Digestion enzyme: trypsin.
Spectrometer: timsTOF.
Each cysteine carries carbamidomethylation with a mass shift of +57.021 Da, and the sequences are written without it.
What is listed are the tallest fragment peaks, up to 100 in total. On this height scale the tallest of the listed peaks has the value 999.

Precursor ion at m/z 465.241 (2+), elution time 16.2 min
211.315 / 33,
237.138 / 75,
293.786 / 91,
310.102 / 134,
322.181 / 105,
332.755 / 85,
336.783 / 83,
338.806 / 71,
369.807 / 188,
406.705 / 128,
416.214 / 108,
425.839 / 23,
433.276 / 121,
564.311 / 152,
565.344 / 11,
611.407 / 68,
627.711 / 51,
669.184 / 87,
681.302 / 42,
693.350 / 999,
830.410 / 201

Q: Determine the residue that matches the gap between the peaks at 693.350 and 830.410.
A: The spacing of 137.060 matches histidine (H), whose residue mass is 137.059.

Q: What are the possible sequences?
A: VHEELFR
How sure: strong, 95%

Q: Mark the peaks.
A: {"237.138": "b2", "406.705": "y6-H2O^2", "564.311": "y4", "693.350": "y5", "830.410": "y6"}

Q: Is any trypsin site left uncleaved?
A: No missed sites.

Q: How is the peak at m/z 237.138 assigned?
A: Peak m/z 237.138 -> b2: the first 2 residues (VH), charge 1+.

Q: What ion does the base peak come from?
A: That peak, m/z 693.350, is y5: the last 5 residues (EELFR), charge 1+.

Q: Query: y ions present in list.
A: y4, y5 and y6.